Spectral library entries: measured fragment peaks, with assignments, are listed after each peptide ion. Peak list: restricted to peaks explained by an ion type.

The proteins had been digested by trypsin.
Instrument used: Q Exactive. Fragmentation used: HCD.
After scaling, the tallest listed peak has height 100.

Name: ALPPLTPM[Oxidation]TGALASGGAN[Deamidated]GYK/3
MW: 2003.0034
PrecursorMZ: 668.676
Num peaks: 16
147.113 18 y1
157.134 51 a2
185.129 41 b2
282.182 12 b3
367.198 26 y3
404.181 15 y9-H2O^2+
482.224 18 y4
610.282 23 y6
706.333 12 y15^2+
754.336 100 y8
807.358 14 y9-H2O
825.374 77 y9
910.449 20 y19^2+
920.442 11 y10-H2O
938.458 31 y10
995.523 17 b10
Posterior probability: 0.95

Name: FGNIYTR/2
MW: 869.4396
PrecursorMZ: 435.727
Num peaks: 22
74.061 2 T immonium
86.097 57 L/I immonium
87.056 10 N immonium
112.087 2 R-NH3 immonium
120.081 100 F immonium
136.076 8 Y immonium
175.119 16 y1
177.102 10 a2
200.140 6 internal NI-CO
205.097 13 b2
228.135 2 internal NI
259.141 2 y2-NH3
276.167 7 y2
319.140 11 b3
422.202 2 y3-NH3
426.721 3 prec-H2O^2+
439.230 25 y3
552.314 10 y4
649.328 3 y5-NH3
666.357 16 y5
706.353 8 y6-NH3
723.379 23 y6
Posterior probability: 0.99